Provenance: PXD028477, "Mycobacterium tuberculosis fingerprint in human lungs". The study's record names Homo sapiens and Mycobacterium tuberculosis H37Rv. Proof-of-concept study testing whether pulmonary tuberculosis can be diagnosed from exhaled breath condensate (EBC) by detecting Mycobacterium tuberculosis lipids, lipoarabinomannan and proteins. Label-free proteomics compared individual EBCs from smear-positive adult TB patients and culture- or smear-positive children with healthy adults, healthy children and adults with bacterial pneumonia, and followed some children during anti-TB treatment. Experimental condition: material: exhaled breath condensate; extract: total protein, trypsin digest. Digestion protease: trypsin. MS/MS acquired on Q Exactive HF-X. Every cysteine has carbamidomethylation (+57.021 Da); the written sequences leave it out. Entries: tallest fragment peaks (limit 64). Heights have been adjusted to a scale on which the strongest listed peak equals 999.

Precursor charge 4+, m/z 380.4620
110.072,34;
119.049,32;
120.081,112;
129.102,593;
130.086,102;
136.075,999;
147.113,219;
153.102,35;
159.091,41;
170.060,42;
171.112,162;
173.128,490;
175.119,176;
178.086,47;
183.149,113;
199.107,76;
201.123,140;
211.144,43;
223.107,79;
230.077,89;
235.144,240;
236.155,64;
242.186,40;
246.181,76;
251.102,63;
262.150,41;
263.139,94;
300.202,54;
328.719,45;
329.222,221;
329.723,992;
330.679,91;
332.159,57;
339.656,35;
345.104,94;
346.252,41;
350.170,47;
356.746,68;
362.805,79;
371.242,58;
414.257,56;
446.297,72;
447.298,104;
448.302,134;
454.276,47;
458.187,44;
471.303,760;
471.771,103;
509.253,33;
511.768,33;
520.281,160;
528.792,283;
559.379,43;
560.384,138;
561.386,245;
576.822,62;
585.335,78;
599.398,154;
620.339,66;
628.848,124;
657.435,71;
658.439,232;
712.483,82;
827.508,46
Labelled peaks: 136.075 is Imm-Y, 173.128 is internal SL-CO, 175.119 is y1, 201.123 is internal SL, 223.107 is internal YS-CO, 230.077 is internal ND, 235.144 is a2, 236.155 is y4 2+, 242.186 is internal LK, 251.102 is internal YS, 263.139 is b2, 300.202 is y5 2+, 332.159 is b3-H2O, 345.104 is internal NDD, 350.170 is b3, 356.746 is y6 2+, 414.257 is y7 2+, 454.276 is y4-NH3, 458.187 is internal LNDD, 471.303 is y4, 471.771 is y8 2+, 520.281 is y9-NH3 2+, 528.792 is y9 2+, 576.822 is y10-NH3 2+, 585.335 is y10 2+, 599.398 is y5, 620.339 is y11-NH3 2+, 628.848 is y11 2+, 712.483 is y6, 827.508 is y7
Interpretation: VYSLNDDLKPAKR
Reliability: 99%
Elemental formula: C67H111N19O21
Precursor mass error: -0.9 ppm
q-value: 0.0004
Source protein: Complement C5 (C5, P01031)
Protein positions: 145-157
Taxon: Homo sapiens
Precursor neutral mass: 1517.819 Da
Order taken from the database: V1-Y2, P10-K12